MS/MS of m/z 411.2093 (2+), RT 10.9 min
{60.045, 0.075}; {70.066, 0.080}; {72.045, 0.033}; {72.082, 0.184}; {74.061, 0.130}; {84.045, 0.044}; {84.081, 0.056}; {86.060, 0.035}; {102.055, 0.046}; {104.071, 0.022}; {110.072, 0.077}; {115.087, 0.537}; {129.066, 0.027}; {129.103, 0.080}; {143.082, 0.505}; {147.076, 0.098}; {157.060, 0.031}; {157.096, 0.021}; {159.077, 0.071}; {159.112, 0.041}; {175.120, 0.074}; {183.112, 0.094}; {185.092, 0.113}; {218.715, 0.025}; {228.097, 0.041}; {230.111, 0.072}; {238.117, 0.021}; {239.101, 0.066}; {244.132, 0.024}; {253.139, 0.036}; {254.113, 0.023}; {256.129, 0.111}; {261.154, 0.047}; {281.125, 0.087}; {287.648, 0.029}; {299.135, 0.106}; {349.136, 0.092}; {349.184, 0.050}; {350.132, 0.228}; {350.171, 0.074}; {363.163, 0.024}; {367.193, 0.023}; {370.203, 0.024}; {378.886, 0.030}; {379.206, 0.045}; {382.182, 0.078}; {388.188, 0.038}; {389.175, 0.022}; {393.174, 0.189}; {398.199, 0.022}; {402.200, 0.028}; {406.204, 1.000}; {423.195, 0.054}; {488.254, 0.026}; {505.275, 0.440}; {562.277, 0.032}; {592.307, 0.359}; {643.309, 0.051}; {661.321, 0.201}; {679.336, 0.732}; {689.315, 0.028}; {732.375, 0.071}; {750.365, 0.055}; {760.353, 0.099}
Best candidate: AASSVGSSR (0.99)
Modifications: none | Calculated monoisotopic mass: 820.4039 Da | Error: +0.2 ppm | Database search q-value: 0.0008 | Organism: Homo sapiens | Neutral mass: 820.404 Da
Fragment assignments:
* 60.045 = S immonium
* 72.082 = V immonium
* 115.087 = a(2)
* 129.103 = VG-CO internal
* 143.082 = b(2)
* 157.096 = VG internal
* 159.077 = AS internal
* 175.120 = y(1)
* 230.111 = b(3)
* 244.132 = y(5)-H2O++
* 253.139 = y(5)++
* 287.648 = y(6)-H2O++
* 299.135 = b(4)-H2O
* 349.184 = y(3)
* 388.188 = y(4)-H2O
* 389.175 = y(4)-NH3
* 398.199 = b(5)-H2O
* 402.200 = parent-H2O++
* 406.204 = y(4)
* 488.254 = y(5)-NH3
* 505.275 = y(5)
* 592.307 = y(6)
* 661.321 = y(7)-H2O
* 679.336 = y(7)
* 732.375 = y(8)-H2O
* 750.365 = y(8)

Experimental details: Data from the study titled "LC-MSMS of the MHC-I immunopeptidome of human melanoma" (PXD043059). Derived from Homo sapiens. Sample conditions: extract: MHC class I immunoprecipitated peptides. Peptides analyzed as is, no protease digest. Instrument = orbitrap.